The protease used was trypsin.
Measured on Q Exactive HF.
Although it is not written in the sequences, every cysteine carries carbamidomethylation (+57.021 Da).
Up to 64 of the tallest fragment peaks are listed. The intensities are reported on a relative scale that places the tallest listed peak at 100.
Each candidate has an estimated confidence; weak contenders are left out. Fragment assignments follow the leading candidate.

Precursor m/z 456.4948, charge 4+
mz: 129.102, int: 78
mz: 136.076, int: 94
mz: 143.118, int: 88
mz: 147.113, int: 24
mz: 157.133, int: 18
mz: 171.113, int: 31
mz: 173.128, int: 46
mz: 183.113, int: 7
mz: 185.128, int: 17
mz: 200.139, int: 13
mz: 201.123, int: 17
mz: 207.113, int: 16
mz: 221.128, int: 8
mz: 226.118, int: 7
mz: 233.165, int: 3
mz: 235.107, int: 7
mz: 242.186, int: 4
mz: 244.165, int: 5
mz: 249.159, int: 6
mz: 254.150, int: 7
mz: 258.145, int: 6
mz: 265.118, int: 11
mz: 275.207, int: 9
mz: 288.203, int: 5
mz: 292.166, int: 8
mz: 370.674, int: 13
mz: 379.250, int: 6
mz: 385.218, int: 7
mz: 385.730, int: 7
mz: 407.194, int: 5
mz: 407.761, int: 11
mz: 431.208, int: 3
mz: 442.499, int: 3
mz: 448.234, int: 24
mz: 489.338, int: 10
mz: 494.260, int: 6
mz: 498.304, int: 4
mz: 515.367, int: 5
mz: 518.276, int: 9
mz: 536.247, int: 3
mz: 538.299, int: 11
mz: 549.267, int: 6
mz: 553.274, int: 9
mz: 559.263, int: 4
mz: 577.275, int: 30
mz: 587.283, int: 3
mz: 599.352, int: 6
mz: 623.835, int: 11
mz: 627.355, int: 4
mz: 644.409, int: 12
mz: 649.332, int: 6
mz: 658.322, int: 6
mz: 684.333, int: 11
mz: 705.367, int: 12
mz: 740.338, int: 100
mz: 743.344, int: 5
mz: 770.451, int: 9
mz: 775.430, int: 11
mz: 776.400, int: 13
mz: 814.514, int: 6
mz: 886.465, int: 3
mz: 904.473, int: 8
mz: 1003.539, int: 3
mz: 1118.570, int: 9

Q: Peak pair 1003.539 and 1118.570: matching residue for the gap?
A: The residue mass of aspartate (D) is 115.027, which matches the gap of 115.031.

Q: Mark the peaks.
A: [(136.076, "Imm-Y"), (129.102, "y1-H2O"), (147.113, "y1"), (776.400, "y14^2"), (705.367, "y12^2"), (775.430, "y7"), (623.835, "y11^2"), (489.338, "y4"), (1118.570, "y10"), (553.274, "b11^2"), (275.207, "y2"), (904.473, "y8"), (254.150, "b3-H2O"), (494.260, "y13^3"), (407.194, "internal YKD"), (244.165, "a3"), (886.465, "y8-H2O"), (1003.539, "y9")]

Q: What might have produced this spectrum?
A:
  ASIAAYKDVEGNDTLKK (0.99)

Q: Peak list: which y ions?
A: y1, y2, y4, y7, y8, y9, y10, y11, y12, y13 and y14.

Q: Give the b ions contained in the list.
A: b11.

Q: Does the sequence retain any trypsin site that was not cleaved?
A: After K7 and K16; 2 in total.